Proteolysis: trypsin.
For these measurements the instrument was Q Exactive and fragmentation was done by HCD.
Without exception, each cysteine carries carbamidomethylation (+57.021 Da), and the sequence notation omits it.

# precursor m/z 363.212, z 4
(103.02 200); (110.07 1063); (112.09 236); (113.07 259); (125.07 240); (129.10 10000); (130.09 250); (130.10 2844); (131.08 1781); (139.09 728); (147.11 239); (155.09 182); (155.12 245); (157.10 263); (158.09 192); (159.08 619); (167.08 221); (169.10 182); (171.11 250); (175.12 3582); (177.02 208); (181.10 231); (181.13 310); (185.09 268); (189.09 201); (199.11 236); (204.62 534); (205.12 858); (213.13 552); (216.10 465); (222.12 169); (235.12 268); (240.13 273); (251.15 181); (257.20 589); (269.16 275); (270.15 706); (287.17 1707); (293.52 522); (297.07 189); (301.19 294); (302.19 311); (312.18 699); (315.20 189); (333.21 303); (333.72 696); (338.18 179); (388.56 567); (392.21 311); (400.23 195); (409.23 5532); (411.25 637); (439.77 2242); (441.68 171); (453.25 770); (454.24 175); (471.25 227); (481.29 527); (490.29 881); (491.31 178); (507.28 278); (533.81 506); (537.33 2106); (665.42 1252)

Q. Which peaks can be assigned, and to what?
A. 175.12 [y1 +R], 312.18 [y2 +H], 409.23 [y3 +P], 205.12 [y3++], 537.33 [y4 +K], 269.16 [y4++], 665.42 [y5 +K], 333.21 [y5++], 411.25 [y7++ +GV], 439.77 [y8++ +G], 293.52 [y8+++], 490.29 [y9++ +T], 533.81 [y10++ +S], 388.56 [y11+++ +P], 287.17 [b3 +KSA], 471.25 [b5 +PS], 158.09 [y1-NH3], 392.21 [y3-NH3], 481.29 [y9-H2O++], 199.11 [b2-NH3], 270.15 [b3-NH3], 453.25 [b5-H2O], 129.10 [int(GV-CO)], 131.08 [int(SA-CO)], 157.10 [int(GV)], 159.08 [int(SA)], 167.08 [int(PS-H2O)], 169.10 [int(AP)], 185.09 [int(PS)], 189.09 [int(ST)], 216.10 [int(TGG)], 235.12 [int(PH)], 257.20 [int(KK)], 491.31 [int(KKPH)], 110.07 [Imm-H], 112.09 [Imm-R-NH3]

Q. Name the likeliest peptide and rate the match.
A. KSAPSTGGVKKPHR
Chance of being right: 99%
Competing matches: none

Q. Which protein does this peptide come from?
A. Histone H3.3 (H3-3A, P84243), residues 28 to 41.

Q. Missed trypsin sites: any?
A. 2, on the C-terminal side of K1 and K10.

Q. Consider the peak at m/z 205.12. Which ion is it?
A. Peak m/z 205.12 -> y3++: the last 3 residues (PHR), charge 2+.

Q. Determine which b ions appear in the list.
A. b3 and b5.